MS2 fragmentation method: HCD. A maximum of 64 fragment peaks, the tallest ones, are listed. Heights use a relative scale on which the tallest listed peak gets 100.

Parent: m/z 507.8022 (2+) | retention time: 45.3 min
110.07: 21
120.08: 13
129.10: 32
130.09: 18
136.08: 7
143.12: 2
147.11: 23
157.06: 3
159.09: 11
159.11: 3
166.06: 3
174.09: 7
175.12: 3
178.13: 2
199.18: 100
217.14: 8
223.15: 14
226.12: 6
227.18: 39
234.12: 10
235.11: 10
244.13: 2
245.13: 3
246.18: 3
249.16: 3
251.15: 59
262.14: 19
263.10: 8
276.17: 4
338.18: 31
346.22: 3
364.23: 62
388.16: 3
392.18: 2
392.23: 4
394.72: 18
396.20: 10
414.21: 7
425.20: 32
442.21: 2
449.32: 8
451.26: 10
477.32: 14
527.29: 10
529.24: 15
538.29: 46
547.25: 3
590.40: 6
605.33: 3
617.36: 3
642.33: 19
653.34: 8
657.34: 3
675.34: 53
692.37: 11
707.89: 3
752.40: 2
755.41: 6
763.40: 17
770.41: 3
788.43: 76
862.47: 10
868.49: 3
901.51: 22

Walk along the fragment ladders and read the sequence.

The neutral mass of the precursor (m/z 507.8022, 2+) is 1013.590 Da.

y series (read from the C-terminus; start 19.018, water plus a proton):
y1 147.11: +128.09 = K
y2 262.14: +115.03 = D
y3 425.20: +163.06 = Y
y4 538.29: +113.09 = L/I
y5 675.34: +137.05 = H
y6 788.43: +113.09 = L/I
y7 901.51: +113.08 = L/I
Gap between the last y ion and the whole peptide (MH+): 113.09 = L/I

Reading from the N-terminal end, the b series starts at a proton (1.007):
b2 227.18: +226.17 = a mass that would fit L/I + L/I
b4 477.32: +250.14 = possibly H + L/I (order not shown)
b5 590.40: +113.08 = L/I
b7 868.49: +278.09 = possibly D + Y, or F + M, or M + M(+15.99) (order not shown)
From: last b ion; to: whole peptide (MH+ - H2O); difference: 128.10 = K

matched_peptide = IILHLYDK; calculated_mass = 1013.591 Da. The masses do not tell L from I, so that choice is not read from the ladders.

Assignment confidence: secure
Annotated peaks: 147.11 y1 | 262.14 y2 | 425.20 y3 | 538.29 y4 | 675.34 y5 | 338.18 y5 2+ | 788.43 y6 | 394.72 y6 2+ | 901.51 y7 | 451.26 y7 2+ | 227.18 b2 | 477.32 b4 | 590.40 b5 | 868.49 b7 | 129.10 y1-H2O | 130.09 y1-NH3 | 244.13 y2-H2O | 657.34 y5-H2O | 199.18 a2 | 449.32 a4 | 223.15 int LH-CO | 251.15 int LH | 364.23 int ILH | 392.18 int LYD | 414.21 int HLY | 527.29 int LHLY | 529.24 int HLYD | 110.07 immonium H | 136.08 immonium Y